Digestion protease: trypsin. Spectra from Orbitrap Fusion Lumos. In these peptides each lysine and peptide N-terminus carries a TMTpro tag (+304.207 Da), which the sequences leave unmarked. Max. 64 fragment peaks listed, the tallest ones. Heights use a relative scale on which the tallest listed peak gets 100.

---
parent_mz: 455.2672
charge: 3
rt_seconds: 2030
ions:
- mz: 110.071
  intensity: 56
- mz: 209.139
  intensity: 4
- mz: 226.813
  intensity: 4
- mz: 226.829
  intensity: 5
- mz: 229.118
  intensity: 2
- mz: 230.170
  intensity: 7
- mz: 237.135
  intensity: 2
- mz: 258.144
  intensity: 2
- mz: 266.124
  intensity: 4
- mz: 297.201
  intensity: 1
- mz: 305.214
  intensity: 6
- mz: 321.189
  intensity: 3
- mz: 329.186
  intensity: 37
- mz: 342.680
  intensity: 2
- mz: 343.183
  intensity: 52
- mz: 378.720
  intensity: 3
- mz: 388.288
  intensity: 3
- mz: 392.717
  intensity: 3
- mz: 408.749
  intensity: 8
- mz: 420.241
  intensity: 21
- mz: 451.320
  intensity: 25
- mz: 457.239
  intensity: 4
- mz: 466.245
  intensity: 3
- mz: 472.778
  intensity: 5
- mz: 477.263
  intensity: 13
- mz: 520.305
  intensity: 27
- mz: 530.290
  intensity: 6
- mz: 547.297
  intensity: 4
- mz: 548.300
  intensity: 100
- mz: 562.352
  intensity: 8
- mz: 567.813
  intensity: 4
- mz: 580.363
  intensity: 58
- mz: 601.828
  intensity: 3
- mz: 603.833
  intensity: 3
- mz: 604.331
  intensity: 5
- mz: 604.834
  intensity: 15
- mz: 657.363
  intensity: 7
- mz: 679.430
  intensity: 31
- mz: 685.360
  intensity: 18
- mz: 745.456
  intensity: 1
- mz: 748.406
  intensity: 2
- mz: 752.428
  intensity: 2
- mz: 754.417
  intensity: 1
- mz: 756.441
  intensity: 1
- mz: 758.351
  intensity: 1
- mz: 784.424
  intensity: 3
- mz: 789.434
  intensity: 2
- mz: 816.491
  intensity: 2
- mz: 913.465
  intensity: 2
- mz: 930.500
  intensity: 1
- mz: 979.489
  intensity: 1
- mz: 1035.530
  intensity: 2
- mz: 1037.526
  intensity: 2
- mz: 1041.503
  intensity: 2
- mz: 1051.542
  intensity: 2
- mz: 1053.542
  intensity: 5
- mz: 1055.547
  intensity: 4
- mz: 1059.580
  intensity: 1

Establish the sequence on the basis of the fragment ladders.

The precursor at m/z 455.2672, charge 3+, has a neutral mass of 1362.780 Da.

y ladder from the C-terminus, baseline water + proton = 19.018:
y1 451.320: +432.302 = K(+304.21)
y2 580.363: +129.043 = E
y3 679.430: +99.067 = V
y4 816.491: +137.061 = H
From the final y ion to the full peptide (MH+): 547.30 = a gap that could be D + Q, or E + N, or G + W, after taking off the terminal +304.21

b series from the N-terminal end, starting value H+ (1.007):
b1 420.241: +419.234 = a mass that would fit D, after taking off the terminal +304.21
b2 477.263: +57.022 = G
b3 548.300: +71.037 = A
b4 685.360: +137.060 = H
b5 784.424: +99.064 = V
b6 913.465: +129.041 = E
From the last b ion to the whole peptide (MH+, less water): 432.31 = K(+304.21)

Reading, N- to C-terminus: <gap 419.234>GAHVEK (unresolved stretches are given as masses).

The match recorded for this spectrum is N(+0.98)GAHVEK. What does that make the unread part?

Gap 419.234 -> (+304.21)-N(+0.98) (419.234)
The peptide's calculated mass is 1362.775 Da.

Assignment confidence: high
Explained peaks:
m/z 548.300: b3
m/z 580.363: y2
m/z 110.071: immonium H
m/z 343.183: b4++
m/z 679.430: y3
m/z 520.305: a3
m/z 451.320: y1
m/z 420.241: b1
m/z 685.360: b4
m/z 477.263: b2
m/z 408.749: y4++
m/z 562.352: y2-H2O
m/z 657.363: a4
m/z 305.214: intact tag
m/z 530.290: b3-H2O
m/z 472.778: y6++
m/z 457.239: b6++
m/z 209.139: internal HV-CO
m/z 266.124: internal GAH
m/z 392.717: b5++
m/z 784.424: b5
m/z 237.135: internal HV
m/z 913.465: b6
m/z 816.491: y4
m/z 229.118: internal VE